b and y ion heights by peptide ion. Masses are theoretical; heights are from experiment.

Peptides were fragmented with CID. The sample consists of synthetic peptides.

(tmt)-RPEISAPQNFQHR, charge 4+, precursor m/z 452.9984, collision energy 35
<pre>
pk 156.59 2 y2^2
pk 175.12 6 y1
pk 234.45 1 y5^3
pk 277.14 3 y6^3
pk 294.16 8 y4^2
pk 306.69 2 b3^2
pk 312.18 16 y2
pk 333.17 3 y8^3
pk 351.18 4 y5^2
pk 362.18 1 y9^3
pk 386.27 3 b1
pk 399.88 1 y10^3
pk 406.75 4 b5^2
pk 440.24 33 y3
pk 442.26 100 b6^2
pk 463.73 3 y7^2
pk 475.24 1 y12^3
pk 483.32 1 b2
pk 490.79 10 b7^2
pk 499.25 30 y8^2
pk 542.77 3 y9^2
pk 545.62 11 b12^3
pk 554.82 44 b8^2
pk 587.30 15 y4
pk 599.31 2 y10^2
pk 612.37 47 b3
pk 685.37 7 b10^2
pk 701.35 17 y5
pk 712.36 2 y12^2
pk 749.40 4 b11^2
pk 812.48 1 b5
</pre>

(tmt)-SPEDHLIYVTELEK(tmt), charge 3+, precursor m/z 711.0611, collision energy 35
<pre>
pk 317.20 2 b1
pk 374.23 2 y4^2
pk 376.28 39 y1
pk 398.20 16 b5^2
pk 414.26 1 b2
pk 424.75 1 y5^2
pk 454.74 26 b6^2
pk 474.28 1 y6^2
pk 505.32 58 y2
pk 511.28 37 b7^2
pk 543.30 36 b3
pk 592.81 64 b8^2
pk 612.36 1 y8^2
pk 618.40 39 y3
pk 642.35 49 b9^2
pk 658.32 7 b4
pk 668.90 3 y9^2
pk 692.87 22 b10^2
pk 737.43 2 y10^2
pk 747.45 19 y4
pk 757.39 70 b11^2
pk 795.38 9 b5
pk 813.93 47 b12^2
pk 848.49 40 y5
pk 859.46 2 y12^2
pk 878.45 100 b13^2
pk 908.47 3 b6
pk 947.56 14 y6
pk 1021.55 6 b7
pk 1110.62 13 y7
pk 1184.61 2 b8
pk 1223.71 4 y8
pk 1283.68 3 b9
</pre>

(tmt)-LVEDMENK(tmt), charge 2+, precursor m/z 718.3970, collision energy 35
<pre>
pk 343.25 31 b1
pk 376.28 12 y1
pk 442.32 22 b2
pk 490.32 30 y2
pk 571.37 26 b3
pk 619.36 11 y3
pk 686.39 100 b4
pk 750.40 96 y4
pk 817.43 12 b5
pk 865.43 34 y5
pk 946.48 31 b6
pk 994.47 41 y6
pk 1060.52 11 b7
pk 1093.54 49 y7
</pre>

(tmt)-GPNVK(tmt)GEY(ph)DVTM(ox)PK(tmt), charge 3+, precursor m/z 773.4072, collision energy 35
<pre>
pk 287.19 4 b1
pk 376.28 13 y1
pk 473.33 65 y2
pk 477.81 38 b5^2
pk 498.29 6 b3
pk 506.32 10 b6^2
pk 570.84 29 b7^2
pk 597.36 10 b4
pk 620.36 8 y3
pk 682.80 2 y9^2
pk 692.36 7 b8^2
pk 721.41 33 y4
pk 749.87 100 b9^2
pk 799.41 44 b10^2
pk 820.48 34 y5
pk 849.93 20 b11^2
pk 861.43 9 y10^2
pk 910.97 2 y11^2
pk 923.45 37 b12^2
pk 935.51 3 y6
pk 954.61 4 b5
pk 967.99 5 y12^2
pk 971.97 2 b13^2
pk 1011.64 2 b6
pk 1016.51 16 y13^2
pk 1140.68 1 b7
pk 1178.54 5 y7
pk 1364.60 6 y9
pk 1498.73 1 b9
</pre>

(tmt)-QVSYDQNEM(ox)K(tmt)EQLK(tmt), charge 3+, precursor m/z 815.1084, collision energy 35
<pre>
pk 822.42 100 b5
pk 994.01 33 y12^2
pk 1034.52 33 b13^2
pk 1043.55 33 y13^2
</pre>